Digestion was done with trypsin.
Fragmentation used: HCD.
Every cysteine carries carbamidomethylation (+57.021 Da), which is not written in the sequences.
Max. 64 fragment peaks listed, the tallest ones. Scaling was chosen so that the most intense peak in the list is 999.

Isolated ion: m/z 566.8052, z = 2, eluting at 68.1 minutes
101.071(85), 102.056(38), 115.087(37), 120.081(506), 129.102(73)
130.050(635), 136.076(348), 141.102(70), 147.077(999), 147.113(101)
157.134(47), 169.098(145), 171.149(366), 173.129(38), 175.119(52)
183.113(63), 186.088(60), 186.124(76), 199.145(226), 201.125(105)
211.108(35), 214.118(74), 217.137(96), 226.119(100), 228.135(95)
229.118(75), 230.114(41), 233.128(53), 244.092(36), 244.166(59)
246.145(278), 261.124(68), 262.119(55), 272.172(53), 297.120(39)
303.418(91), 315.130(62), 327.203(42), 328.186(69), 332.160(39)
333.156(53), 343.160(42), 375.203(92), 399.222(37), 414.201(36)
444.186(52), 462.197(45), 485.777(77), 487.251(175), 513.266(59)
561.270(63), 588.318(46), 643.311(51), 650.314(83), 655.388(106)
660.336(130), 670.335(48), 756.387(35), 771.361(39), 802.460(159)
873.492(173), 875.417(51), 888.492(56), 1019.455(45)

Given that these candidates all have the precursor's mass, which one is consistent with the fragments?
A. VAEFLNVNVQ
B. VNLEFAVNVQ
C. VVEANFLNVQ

C. Matched b and y ions per candidate: 2 for A, 4 for B and 7 for C.

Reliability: almost certain, 99%
Labelled peaks: 147.077 [y1], 246.145 [y2], 199.145 [b2], 328.186 [b3], 399.222 [b4], 513.266 [b5], 660.336 [b6], 130.050 [y1-NH3], 228.135 [y2-H2O], 229.118 [y2-NH3], 343.160 [y3-NH3], 643.311 [b6-NH3], 756.387 [b7-NH3], 171.149 [a2], 186.088 [internal-AN], 186.124 [internal-NV-CO], 214.118 [internal-NV], 262.119 [internal-NF], 297.120 [internal-EAN-H2O], 315.130 [internal-EAN], 327.203 [internal-LNV], 333.156 [internal-ANF], 375.203 [internal-NFL], 414.201 [internal-VEAN], 462.197 [internal-EANF], 101.071 [Imm-Q], 102.056 [Imm-E], 120.081 [Imm-F]